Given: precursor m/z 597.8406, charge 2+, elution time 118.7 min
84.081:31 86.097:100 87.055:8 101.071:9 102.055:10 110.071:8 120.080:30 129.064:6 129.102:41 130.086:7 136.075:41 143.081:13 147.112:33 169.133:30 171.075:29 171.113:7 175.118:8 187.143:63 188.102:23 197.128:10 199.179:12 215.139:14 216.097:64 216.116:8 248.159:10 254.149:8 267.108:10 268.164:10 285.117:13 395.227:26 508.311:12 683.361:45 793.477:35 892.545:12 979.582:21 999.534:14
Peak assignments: 147.112: y1+ +K, 248.159: y2+ +T, 395.227: y3+ +F, 508.311: y4+ +I, 793.477: y7+ +TAL, 892.545: y8+ +V, 979.582: y9+ +S, 216.097: b2+ +NT, 129.102: y1-H2O+, 130.086: y1-NH3+, 285.117: b3-H2O+, 87.055: a1+, 188.102: a2+, 84.081: immonium K-NH3, 86.097: immonium L/I, 120.080: immonium F
First choice: NTSVTALIFTK - confident
Formula: C54H91N13O17; Share of listed intensity explained: 57%; Bond coverage: 7 of 10; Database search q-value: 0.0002; Protein: tRNA (32-2'-O)-methyltransferase regulator TRM732 (TRM732, Q03496); Position in protein: 1263-1273; Taxon: Saccharomyces cerevisiae; Stretches of unproven order: N1-T2, T5-L7

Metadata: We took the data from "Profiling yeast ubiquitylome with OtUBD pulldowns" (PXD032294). The sample analysed here came from Saccharomyces cerevisiae. Experimental condition: material: whole cell lysate, affinity pulldown eluate; medium: YPD; time: mid-exponential phase. Cleavage enzyme: trypsin. Source instrument: Q Exactive.